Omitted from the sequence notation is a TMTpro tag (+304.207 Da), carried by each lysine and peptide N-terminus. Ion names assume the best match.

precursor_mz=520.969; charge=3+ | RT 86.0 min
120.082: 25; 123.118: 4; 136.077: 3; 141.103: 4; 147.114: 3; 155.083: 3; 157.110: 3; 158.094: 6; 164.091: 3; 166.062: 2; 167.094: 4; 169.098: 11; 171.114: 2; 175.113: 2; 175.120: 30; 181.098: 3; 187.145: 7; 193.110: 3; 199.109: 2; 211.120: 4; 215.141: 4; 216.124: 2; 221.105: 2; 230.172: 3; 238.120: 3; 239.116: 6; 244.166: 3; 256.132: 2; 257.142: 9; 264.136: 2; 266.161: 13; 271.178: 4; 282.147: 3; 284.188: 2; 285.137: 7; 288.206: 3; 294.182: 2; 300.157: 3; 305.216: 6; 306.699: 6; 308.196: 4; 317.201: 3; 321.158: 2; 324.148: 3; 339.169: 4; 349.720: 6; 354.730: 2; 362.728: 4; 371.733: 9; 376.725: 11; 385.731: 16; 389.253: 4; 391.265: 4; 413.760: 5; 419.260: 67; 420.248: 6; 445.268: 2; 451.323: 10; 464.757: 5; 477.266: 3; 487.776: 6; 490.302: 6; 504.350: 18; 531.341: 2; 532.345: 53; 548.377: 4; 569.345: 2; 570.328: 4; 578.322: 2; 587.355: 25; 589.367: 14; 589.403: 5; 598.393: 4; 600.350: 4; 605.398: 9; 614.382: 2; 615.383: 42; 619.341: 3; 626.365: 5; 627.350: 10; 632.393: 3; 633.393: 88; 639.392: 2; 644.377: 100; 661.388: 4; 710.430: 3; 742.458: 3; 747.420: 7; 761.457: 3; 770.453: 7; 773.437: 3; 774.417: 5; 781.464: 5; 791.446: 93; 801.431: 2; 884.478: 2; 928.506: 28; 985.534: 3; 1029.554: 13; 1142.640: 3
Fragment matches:
- 175.120: y1 +R
- 288.206: y2 +L
- 389.253: y3 +T
- 490.302: y4 +T
- 587.355: y5 +P
- 294.182: y5++
- 644.377: y6 +G
- 791.446: y7 +F
- 928.506: y8 +H
- 464.757: y8++
- 1029.554: y9 +T
- 1142.640: y10 +I
- 419.260: b1 +N
- 532.345: b2 +I
- 633.393: b3 +T
- 770.453: b4 +H
- 385.731: b4++
- 487.776: b6++ +FG
- 157.110: y1-H2O
- 158.094: y1-NH3
- 271.178: y2-NH3
- 569.345: y5-H2O
- 570.328: y5-NH3
- 626.365: y6-H2O
- 627.350: y6-NH3
- 773.437: y7-H2O
- 774.417: y7-NH3
- 615.383: b3-H2O
- 376.725: b4-H2O++
- 391.265: a1
- 504.350: a2
- 605.398: a3
- 742.458: a4
- 155.083: int(GP)
- 171.114: int(PT-CO)
- 181.098: int(PT-H2O)
- 187.145: int(IT-CO)
- 199.109: int(PT)
- 211.120: int(TH-CO)
- 215.141: int(IT)
- 221.105: int(TH-H2O)
- 238.120: int(GPT-H2O)
- 239.116: int(TH)
- 256.132: int(GPT)
- 257.142: int(HF-CO)
- 282.147: int(PTT-H2O)
- 285.137: int(HF)
- 300.157: int(PTT)
- 120.082: F immonium
- 305.216: whole tag
Candidate sequences:
1) NITHFGPTTLR	99%
PTMs: only the fixed ones; Elemental formula: C64[13C]7H114N18[15N]2O19; Theoretical neutral mass: 1559.8745 Da; Explained intensity: 79%; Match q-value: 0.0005; Protein: tRNA (guanine(6)-N(2))-methyltransferase THUMP3 (Thumpd3, P97770); Protein positions: 296-306; Observed mass: 1559.885 Da

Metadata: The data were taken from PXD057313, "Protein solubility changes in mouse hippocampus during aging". The specimen is from Mus musculus. Sample details: run type: fraction series; material: hippocampus; fraction: 6. The enzyme used for digestion was trypsin. Instrument: Orbitrap Exploris 480; fragmentation: HCD.